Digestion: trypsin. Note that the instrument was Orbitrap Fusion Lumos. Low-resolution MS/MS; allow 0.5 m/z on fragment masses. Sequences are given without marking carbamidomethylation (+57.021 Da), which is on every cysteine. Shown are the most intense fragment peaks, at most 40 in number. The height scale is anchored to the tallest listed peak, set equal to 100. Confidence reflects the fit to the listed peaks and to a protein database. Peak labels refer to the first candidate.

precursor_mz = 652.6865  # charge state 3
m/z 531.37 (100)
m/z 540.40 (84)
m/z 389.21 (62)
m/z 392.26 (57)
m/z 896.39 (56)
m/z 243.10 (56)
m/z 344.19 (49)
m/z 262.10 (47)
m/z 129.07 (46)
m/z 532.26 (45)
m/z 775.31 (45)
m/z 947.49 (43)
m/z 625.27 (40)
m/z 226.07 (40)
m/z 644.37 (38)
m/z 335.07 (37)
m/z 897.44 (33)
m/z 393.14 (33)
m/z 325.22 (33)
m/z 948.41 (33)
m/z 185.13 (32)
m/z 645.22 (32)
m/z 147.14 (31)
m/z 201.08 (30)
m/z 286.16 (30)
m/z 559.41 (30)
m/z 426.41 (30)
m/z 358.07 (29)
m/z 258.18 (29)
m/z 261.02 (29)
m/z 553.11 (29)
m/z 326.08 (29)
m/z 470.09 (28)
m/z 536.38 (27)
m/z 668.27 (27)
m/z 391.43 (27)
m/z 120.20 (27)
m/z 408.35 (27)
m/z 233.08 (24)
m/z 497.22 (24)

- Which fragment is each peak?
  129.07 → y1-H2O
147.14 → y1
226.07 → b2-NH3
243.10 → b2
258.18 → y2-H2O
344.19 → b3
389.21 → y3
391.43 → b7 2+
531.37 → y5
532.26 → y5 isotope
540.40 → b5
644.37 → y6
668.27 → b6
775.31 → y7
896.39 → b8
897.44 → b8 isotope
947.49 → y9
948.41 → y9 isotope

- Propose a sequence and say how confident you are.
  NKTPVQLDLGDMLAALEK
Chance of being right: 99%

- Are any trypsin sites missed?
  1 missed, following K2.

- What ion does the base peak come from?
  m/z 531.37 is assigned as y5, that is, the last 5 residues (AALEK), charge 1+.

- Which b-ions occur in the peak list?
  b2, b3, b5, b6, b7 and b8.